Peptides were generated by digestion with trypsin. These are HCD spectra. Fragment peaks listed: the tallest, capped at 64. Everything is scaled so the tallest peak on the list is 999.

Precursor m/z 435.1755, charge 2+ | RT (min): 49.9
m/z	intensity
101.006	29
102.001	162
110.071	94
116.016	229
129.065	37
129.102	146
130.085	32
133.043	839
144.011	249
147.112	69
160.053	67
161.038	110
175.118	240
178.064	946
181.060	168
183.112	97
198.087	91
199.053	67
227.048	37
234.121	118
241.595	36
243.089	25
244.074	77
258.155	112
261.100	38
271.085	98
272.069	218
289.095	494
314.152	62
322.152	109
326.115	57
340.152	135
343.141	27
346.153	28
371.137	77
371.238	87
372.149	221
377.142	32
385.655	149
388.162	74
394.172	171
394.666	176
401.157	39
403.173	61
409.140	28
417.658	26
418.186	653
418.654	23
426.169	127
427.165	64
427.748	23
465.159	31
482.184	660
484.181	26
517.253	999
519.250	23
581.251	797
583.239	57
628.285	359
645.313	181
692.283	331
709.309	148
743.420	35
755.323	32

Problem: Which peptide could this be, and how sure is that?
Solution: C[+57.0215]QVC[+57.0215]M[+15.9949]R (0.99)

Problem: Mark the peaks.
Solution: 175.118 [y1]; 322.152 [y2]; 482.184 [y3]; 581.251 [y4]; 709.309 [y5]; 289.095 [b2]; 388.162 [b3]; 258.155 [y2-CH4SO]; 418.186 [y3-CH4SO]; 465.159 [y3-NH3]; 517.253 [y4-CH4SO]; 645.313 [y5-CH4SO]; 692.283 [y5-NH3]; 271.085 [b2-H2O]; 272.069 [b2-NH3]; 371.137 [b3-NH3]; 133.043 [a1]; 261.100 [a2]; 403.173 [prec-CH4SO²⁺]; 426.169 [prec-H2O²⁺]